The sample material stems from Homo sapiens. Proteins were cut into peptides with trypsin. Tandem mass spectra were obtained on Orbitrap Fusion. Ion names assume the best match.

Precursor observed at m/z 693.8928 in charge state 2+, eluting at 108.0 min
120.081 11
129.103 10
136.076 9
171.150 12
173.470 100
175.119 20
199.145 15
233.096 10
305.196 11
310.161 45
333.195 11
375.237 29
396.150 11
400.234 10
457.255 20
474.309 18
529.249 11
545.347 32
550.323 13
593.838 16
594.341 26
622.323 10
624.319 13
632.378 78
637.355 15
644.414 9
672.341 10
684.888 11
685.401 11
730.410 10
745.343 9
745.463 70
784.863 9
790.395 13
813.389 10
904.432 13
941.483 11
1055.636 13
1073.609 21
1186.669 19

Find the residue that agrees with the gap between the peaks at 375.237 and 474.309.
The gap equals 99.072 and corresponds to valine (V), which has a residue mass of 99.068.

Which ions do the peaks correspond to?
175.119 -> y1 | 375.237 -> y3 | 474.309 -> y4 | 545.347 -> y5 | 632.378 -> y6 | 745.463 -> y7 | 550.323 -> y8^2 | 1186.669 -> y9 | 593.838 -> y9^2 | 637.355 -> y10^2 | 624.319 -> b4-H2O | 684.888 -> prec-H2O^2 | 529.249 -> internal SSK[Biotin]

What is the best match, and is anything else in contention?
{"LSSK[Biotin]LSAVSLR": "very likely, 90%"}

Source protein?
Sorting nexin-17 (SNX17, Q15036), residues 432 to 442.

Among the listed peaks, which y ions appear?
y1, y3, y4, y5, y6, y7, y8, y9 and y10.